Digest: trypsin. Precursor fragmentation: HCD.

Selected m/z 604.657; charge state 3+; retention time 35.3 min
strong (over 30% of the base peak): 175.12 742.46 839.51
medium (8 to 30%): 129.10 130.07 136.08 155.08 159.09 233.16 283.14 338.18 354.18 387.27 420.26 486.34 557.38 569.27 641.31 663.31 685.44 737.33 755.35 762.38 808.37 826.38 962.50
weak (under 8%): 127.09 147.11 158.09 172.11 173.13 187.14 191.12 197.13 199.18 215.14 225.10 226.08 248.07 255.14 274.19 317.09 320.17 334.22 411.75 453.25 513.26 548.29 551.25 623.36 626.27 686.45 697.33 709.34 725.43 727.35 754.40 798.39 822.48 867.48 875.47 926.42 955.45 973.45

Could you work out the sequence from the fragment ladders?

The neutral mass is 1810.949 Da for the 3+ precursor at m/z 604.657.

y series, read from the C-terminus, starting from water plus a proton (19.018):
y1 175.12: +156.10 = R
y2 274.19: +99.07 = V
y3 387.27: +113.08 = L/I
y4 486.34: +99.07 = V
y5 557.38: +71.04 = A
y6 685.44: +128.06 = Q
y7 742.46: +57.02 = G
y8 839.51: +97.05 = P
Last y ion to whole peptide (MH+): 972.45 = an open gap

b series read N-terminus first; origin at a proton (1.007):
b 338.18: +337.17 = an open gap
b 569.27: +231.09 = an open gap
b 755.35: +186.08 = W
b 826.38: +71.03 = A
b 973.45: +147.07 = F

These singly charged ions give only part of the sequence: [gap 337.17][gap 231.09]WAFPGQAVLVR. L is written for L/I.

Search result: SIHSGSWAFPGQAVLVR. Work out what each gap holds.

337.17: SIH, 337.175 by calculation
231.09: SGS, 231.086 by calculation
Its calculated mass is 1810.948 Da, and the precursor gives 1810.949.

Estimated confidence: 99%
Marked peaks: 175.12 (y1) | 274.19 (y2) | 387.27 (y3) | 486.34 (y4) | 557.38 (y5) | 685.44 (y6) | 742.46 (y7) | 839.51 (y8) | 420.26 (y8++) | 338.18 (b3) | 569.27 (b6) | 755.35 (b7) | 826.38 (b8) | 973.45 (b9) | 158.09 (y1-NH3) | 725.43 (y7-NH3) | 822.48 (y8-NH3) | 411.75 (y8-NH3++) | 320.17 (b3-H2O) | 551.25 (b6-H2O) | 737.33 (b7-H2O) | 808.37 (b8-H2O) | 955.45 (b9-H2O) | 173.13 (a2) | 727.35 (a7) | 798.39 (a8) | 127.09 (int PG-CO) | 155.08 (int PG) | 225.10 (int HS) | 283.14 (int PGQ) | 354.18 (int PGQA) | 453.25 (int PGQAV) | 159.09 (imm(W))